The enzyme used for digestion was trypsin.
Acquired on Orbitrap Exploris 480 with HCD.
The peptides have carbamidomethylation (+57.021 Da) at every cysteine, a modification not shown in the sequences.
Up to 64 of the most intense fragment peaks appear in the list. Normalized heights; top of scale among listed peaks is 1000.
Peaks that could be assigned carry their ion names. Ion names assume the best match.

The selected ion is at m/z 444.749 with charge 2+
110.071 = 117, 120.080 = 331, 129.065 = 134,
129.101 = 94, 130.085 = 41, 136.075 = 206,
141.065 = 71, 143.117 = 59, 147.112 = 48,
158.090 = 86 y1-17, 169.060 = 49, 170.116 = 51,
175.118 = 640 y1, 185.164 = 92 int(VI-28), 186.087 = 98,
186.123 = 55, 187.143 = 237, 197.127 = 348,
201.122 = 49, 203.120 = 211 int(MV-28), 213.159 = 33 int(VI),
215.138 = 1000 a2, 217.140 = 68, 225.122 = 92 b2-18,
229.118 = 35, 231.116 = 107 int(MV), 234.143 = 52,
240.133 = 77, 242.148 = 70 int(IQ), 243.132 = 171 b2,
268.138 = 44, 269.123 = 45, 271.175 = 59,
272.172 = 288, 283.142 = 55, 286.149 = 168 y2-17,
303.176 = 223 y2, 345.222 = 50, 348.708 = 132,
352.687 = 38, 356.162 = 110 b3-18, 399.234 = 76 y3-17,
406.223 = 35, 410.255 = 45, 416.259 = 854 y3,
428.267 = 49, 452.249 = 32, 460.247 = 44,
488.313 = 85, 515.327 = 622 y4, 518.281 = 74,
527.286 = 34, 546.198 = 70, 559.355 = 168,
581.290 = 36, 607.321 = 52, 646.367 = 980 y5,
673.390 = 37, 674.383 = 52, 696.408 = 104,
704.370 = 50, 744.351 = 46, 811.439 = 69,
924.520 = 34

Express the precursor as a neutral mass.
Result 887.483 Da; calc: (m/z − 1.00728) × 2.

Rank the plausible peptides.
EIMVIQR
Match confidence: 0.99